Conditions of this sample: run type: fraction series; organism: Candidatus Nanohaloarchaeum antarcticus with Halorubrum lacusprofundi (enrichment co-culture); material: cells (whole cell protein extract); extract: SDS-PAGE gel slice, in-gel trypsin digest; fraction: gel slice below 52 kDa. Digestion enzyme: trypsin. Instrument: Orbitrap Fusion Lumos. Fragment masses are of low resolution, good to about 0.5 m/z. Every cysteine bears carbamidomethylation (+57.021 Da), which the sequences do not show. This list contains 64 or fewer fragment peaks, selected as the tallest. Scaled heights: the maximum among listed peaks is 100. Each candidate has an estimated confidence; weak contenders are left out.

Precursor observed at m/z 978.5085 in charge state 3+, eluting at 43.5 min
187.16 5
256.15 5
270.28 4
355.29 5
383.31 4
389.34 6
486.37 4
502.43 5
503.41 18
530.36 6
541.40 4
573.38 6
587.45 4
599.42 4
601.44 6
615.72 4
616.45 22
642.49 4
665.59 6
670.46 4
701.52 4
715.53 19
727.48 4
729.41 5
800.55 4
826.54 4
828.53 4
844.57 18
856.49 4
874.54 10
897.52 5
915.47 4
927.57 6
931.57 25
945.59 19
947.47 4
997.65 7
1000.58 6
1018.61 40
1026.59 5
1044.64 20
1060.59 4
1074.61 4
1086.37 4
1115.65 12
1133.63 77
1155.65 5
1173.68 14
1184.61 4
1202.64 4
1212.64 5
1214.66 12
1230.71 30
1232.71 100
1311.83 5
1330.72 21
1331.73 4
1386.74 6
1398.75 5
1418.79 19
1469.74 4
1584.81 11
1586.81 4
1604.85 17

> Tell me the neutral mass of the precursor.
The expression (m/z − 1.00728) × 3 evaluates to 2932.504 Da.

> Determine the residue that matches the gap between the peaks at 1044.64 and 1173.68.
The distance between the peaks is 129.04, which fits the residue mass of glutamate (E), 129.04.

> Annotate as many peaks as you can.
  389.34 y3 +TLR
  503.41 y4 +N
  616.45 y5 +I
  715.53 y6 +V
  844.57 y7 +E
  931.57 y8 +S
  1018.61 y9 +S
  1133.63 y10 +D
  1232.71 y11 +V
  1418.79 y13 +SV
  1604.85 y15 +GE
  383.31 b4
  530.36 b5 +F
  601.44 b6 +A
  874.54 b9 +SGE
  1044.64 b11 +AV
  1173.68 b12 +E
  1230.71 b13 +G
  665.59 b14++ +V
  1386.74 b15 +G
  486.37 y4-NH3
  599.42 y5-NH3
  826.54 y7-H2O
  1000.58 y9-H2O
  1115.65 y10-H2O
  1214.66 y11-H2O
  670.46 b7-H2O
  727.48 b8-H2O
  856.49 b9-H2O
  927.57 b10-H2O
  1026.59 b11-H2O
  1155.65 b12-H2O
  1212.64 b13-H2O
  1311.83 b14-H2O
  1584.81 b17-H2O
  355.29 a4
  502.43 a5
  945.59 b10 or y18++

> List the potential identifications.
{"VGLLFASGEAVEGVGESVVDSSEVINTLR": "confident"}

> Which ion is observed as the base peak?
m/z 1232.71 = y11; the last 11 residues (VDSSEVINTLR), charge 1+.